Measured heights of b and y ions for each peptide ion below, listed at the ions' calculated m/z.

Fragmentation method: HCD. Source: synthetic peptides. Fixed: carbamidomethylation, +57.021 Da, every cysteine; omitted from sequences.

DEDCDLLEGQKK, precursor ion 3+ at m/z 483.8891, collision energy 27
147.113  3% <y1>
230.648  2% <y4^2+>
245.077  19% <b2>
275.208  3% <y2>
295.169  3% <y5^2+>
351.711  7% <y6^2+>
360.104  3% <b3>
403.266  1% <y3>
408.253  8% <y7^2+>
460.288  13% <y4>
465.766  9% <y8^2+>
520.134  1% <b4>
545.782  33% <y9^2+>
589.330  21% <y5>
603.295  100% <y10^2+>
635.161  5% <b5>
667.816  6% <y11^2+>
702.414  14% <y6>
748.245  4% <b6>
815.499  5% <y7>
861.329  1% <b7>
930.525  8% <y8>

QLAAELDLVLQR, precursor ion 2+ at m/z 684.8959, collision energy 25
175.119  14% <y1>
242.150  55% <b2>
303.178  25% <y2>
313.187  33% <b3>
384.224  14% <b4>
416.262  60% <y3>
428.766  1% <y7^2+>
493.287  2% <y8^2+>
513.267  12% <b5>
515.330  34% <y4>
528.806  8% <y9^2+>
564.325  6% <y10^2+>
620.867  2% <y11^2+>
626.351  8% <b6>
628.414  32% <y5>
741.378  6% <b7>
743.441  86% <y6>
854.462  6% <b8>
856.525  87% <y7>
953.530  6% <b9>
985.568  69% <y8>
1056.605  61% <y9>
1066.614  2% <b10>
1127.642  100% <y10>
1240.726  4% <y11>

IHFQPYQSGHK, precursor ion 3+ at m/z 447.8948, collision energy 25
147.113  19% <y1>
214.616  2% <y4^2+>
251.150  46% <b2>
263.642  7% <b4^2+>
284.172  2% <y2>
312.169  19% <b5^2+>
341.193  9% <y3>
393.700  2% <b6^2+>
398.219  15% <b3>
408.704  23% <y7^2+>
428.225  60% <y4>
526.277  100% <b4>
546.267  15% <y9^2+>
556.284  59% <y5>
598.286  3% <b10^2+>
614.797  21% <y10^2+>
623.330  25% <b5>
719.347  11% <y6>
786.393  16% <b6>
816.400  36% <y7>

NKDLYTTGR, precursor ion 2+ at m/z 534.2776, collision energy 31
175.119  6% <y1>
232.140  6% <y2>
243.145  4% <b2>
333.188  6% <y3>
358.172  7% <b3>
434.236  22% <y4>
471.256  1% <b4>
477.256  19% <y8^2+>
597.299  44% <y5>
634.320  1% <b5>
710.383  43% <y6>
825.410  100% <y7>

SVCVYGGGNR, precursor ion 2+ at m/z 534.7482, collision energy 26
175.119  1% <y1>
187.108  19% <b2>
312.148  1% <y6^2+>
346.183  1% <y3>
347.138  34% <b3>
403.205  7% <y4>
441.698  50% <y8^2+>
446.207  12% <b4>
460.226  44% <y5>
491.232  1% <y9^2+>
609.270  2% <b5>
623.290  100% <y6>
722.358  38% <y7>
882.389  59% <y8>

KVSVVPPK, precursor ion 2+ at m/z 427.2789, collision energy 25
147.113  36% <y1>
228.171  8% <b2>
244.166  28% <y2>
305.700  4% <b6^2+>
341.218  100% <y3>
513.340  42% <b5>
610.392  6% <b6>
626.387  61% <y6>
725.456  28% <y7>

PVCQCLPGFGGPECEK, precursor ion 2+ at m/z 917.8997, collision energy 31
147.113  2% <y1>
197.128  10% <b2>
357.159  14% <b3>
436.186  6% <y3>
485.218  8% <b4>
645.248  14% <b5>
662.281  10% <y5>
719.303  9% <y6>
758.332  10% <b6>
776.324  21% <y7>
923.393  7% <y8>
980.414  9% <y9>
1059.475  8% <b9>
1077.467  100% <y10>
1190.551  11% <y11>
1350.582  9% <y12>

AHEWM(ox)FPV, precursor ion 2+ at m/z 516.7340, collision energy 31
209.103  7% <b2>
215.139  100% <y2>
336.134  9% <b5^2+>
338.146  13% <b3>
362.207  7% <y3>
524.225  9% <b4>
671.261  34% <b5>
818.329  34% <b6>

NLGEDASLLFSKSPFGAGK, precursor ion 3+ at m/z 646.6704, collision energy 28
147.113  10% <y1>
204.134  7% <y2>
228.134  26% <b2>
285.156  3% <b3>
414.198  2% <b4>
513.274  3% <y10^2+>
569.816  3% <y11^2+>
576.314  9% <y6>
638.333  2% <b12^2+>
663.346  7% <y7>
669.874  7% <y13^2+>
705.393  10% <y14^2+>
762.906  14% <y15^2+>
791.441  3% <y8>
827.428  11% <y16^2+>
855.938  100% <y17^2+>
878.473  9% <y9>
912.481  4% <y18^2+>
1025.542  9% <y10>
1138.625  4% <y11>